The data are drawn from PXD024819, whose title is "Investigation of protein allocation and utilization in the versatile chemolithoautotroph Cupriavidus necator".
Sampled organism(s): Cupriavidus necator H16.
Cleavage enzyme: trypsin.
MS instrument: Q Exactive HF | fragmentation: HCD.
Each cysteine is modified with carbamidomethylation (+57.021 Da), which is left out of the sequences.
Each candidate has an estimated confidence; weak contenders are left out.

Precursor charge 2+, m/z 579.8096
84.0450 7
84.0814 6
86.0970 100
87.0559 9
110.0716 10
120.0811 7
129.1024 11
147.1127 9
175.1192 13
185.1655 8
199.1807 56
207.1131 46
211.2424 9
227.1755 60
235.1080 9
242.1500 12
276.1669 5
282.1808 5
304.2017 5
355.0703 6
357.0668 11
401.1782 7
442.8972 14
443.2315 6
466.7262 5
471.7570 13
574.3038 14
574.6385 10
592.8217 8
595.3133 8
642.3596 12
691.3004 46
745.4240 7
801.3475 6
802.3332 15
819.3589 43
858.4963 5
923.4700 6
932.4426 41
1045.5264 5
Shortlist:
* ILIQGNTDER - 0.99
Error: +0.5 ppm
Bond coverage: 5 of 9
Source protein: Peptidoglycan-associated lipoprotein (opcL, Q0K7W6)
Measured neutral mass: 1157.605 Da
What each peak is: imm(E-H2O) at 84.0450, imm(L/I) at 86.0970, imm(N) at 87.0559, y1 at 175.1192, a2 at 199.1807, b2 at 227.1755, internal-IQ at 242.1500, y3-H2O at 401.1782, y8²⁺ at 466.7262, y6 at 691.3004, y7-H2O at 801.3475, y7-NH3 at 802.3332, y7 at 819.3589, y8 at 932.4426, y9 at 1045.5264